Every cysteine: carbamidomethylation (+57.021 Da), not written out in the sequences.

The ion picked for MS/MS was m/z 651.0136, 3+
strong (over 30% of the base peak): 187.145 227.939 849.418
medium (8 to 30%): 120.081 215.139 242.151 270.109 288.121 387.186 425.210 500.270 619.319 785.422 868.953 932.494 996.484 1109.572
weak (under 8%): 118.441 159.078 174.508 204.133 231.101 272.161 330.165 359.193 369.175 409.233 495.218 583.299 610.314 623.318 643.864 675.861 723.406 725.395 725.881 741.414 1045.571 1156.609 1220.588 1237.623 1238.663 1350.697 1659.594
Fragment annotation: 120.08 is Imm-F | 159.08 is int. GT | 187.15 is a2 | 204.13 is y2 | 215.14 is b2 | 242.15 is int. IQ | 270.11 is int. GTE-H2O | 272.16 is b3 | 288.12 is int. GTE | 330.17 is int. TEV | 387.19 is int. GTEV | 425.21 is y8²⁺ | 495.22 is y5 | 583.30 is b6-H2O | 610.31 is y11-H2O²⁺ | 619.32 is y11²⁺ | 623.32 is y6 | 643.86 is y12-CH4SO²⁺ | 675.86 is y12²⁺ | 725.40 is y13²⁺ | 785.42 is y8-CH4SO | 849.42 is y8 | 868.95 is y16²⁺ | 996.48 is y9 | 1045.57 is y10-CH4SO | 1109.57 is y10 | 1220.59 is y11-NH3 | 1237.62 is y11 | 1350.70 is y12
Proposed peptide: TLGTEVIQLFPEKGSM[Oxidation]GK
Assignment confidence: secure
PTMs: oxidation on M16 | Elemental formula: C86H143N21O28S | Monoisotopic mass: 1950.0132 Da | Share of listed intensity explained: 77% | Bonds covered: 11 of 17 | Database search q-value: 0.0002 | Order taken from the database: T1-L2, T4-E5, P11-E12, G14-M16, G17-K18

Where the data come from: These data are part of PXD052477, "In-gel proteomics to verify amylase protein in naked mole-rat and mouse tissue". Species in the dataset: Mus musculus and Heterocephalus glaber. Sample details: extract: in-gel tryptic digest. Digestion was done with trypsin. Acquisition: HCD on Orbitrap Exploris 480.